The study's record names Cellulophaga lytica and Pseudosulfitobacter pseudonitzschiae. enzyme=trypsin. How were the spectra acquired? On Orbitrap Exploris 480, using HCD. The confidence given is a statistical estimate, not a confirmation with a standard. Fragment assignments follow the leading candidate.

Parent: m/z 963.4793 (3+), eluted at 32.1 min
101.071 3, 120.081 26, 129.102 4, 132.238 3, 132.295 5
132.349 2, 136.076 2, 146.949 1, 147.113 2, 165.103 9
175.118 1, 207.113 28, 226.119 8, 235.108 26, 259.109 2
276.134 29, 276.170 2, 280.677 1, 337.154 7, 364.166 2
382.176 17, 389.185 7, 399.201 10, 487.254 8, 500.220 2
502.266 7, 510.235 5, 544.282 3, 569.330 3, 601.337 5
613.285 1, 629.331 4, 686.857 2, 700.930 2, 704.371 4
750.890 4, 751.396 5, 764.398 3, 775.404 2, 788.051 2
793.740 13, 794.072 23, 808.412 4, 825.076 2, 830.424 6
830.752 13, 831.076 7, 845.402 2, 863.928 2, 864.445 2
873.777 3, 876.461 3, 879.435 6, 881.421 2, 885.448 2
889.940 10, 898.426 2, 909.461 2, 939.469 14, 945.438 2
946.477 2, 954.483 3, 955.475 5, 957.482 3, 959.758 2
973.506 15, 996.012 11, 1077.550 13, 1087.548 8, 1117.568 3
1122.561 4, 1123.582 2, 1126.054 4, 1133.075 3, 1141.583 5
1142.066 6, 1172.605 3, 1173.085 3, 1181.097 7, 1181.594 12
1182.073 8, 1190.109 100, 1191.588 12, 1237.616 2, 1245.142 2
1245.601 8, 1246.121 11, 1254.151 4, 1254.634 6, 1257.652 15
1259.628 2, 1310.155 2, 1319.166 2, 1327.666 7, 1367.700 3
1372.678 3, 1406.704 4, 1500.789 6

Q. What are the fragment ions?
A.
* 101.07 = imm. Q
* 120.08 = imm. F
* 129.10 = y1-H2O+
* 136.08 = imm. Y
* 147.11 = y1+
* 207.11 = a2+
* 226.12 = internal QP
* 235.11 = b2+
* 276.13 = internal FQ
* 364.17 = b3-H2O+
* 382.18 = b3+
* 389.19 = internal PQY
* 487.25 = y9++
* 502.27 = internal PQYL
* 510.24 = b4+
* 544.28 = y10++
* 601.34 = internal PQYLV
* 629.33 = y12++
* 686.86 = y13++
* 704.37 = y6+
* 750.89 = y14++
* 751.40 = y14++ 13C
* 764.40 = internal PQYLVY
* 775.40 = y7+
* 808.41 = y15++
* 876.46 = y8+
* 881.42 = y16-NH3++
* 885.45 = y23+++
* 889.94 = y16++
* 898.43 = b7+
* 939.47 = y17++
* 957.48 = precursor-H2O+++
* 973.51 = y9+
* 996.01 = y18++
* 1077.55 = y19++
* 1087.55 = y10+
* 1133.08 = y20-NH3++
* 1141.58 = y20++
* 1181.10 = y21-H2O++
* 1181.59 = y21-NH3++
* 1190.11 = y21++
* 1245.14 = y22-H2O++
* 1245.60 = y22-NH3++
* 1254.15 = y22++
* 1257.65 = y12+
* 1319.17 = y23-NH3++
* 1327.67 = y23++
* 1372.68 = y13+
* 1500.79 = y14+

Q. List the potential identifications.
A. SFFQPQYLVYDKDGLNPTASRENAK - 0.99